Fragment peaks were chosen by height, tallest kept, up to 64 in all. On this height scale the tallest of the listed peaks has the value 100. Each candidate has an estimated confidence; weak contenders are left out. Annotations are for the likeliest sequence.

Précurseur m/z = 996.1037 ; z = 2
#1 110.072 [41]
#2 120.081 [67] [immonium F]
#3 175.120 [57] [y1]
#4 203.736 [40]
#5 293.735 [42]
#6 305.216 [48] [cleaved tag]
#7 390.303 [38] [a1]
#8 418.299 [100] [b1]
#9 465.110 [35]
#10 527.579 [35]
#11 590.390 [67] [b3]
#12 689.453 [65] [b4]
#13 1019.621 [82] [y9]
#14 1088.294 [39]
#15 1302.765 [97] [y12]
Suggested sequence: [TMTpro]-LATVPADFALLSSLLR (confidence 90%)
Mods: a TMTpro tag on the N-terminus; Monoisotopic mass: 1990.1788 Da; Cleavages seen: 5 of 15; Protein: Leucine-rich repeat-containing protein 40 (Lrrc40, Q9CRC8); Position in protein: 186-201; Taxon: Mus musculus

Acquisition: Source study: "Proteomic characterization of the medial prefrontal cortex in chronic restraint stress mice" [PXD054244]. Sample origin: Mus musculus. Conditions of this sample: material: medial prefrontal cortex. Digestion enzyme: trypsin. Which instrument? Orbitrap Fusion Lumos.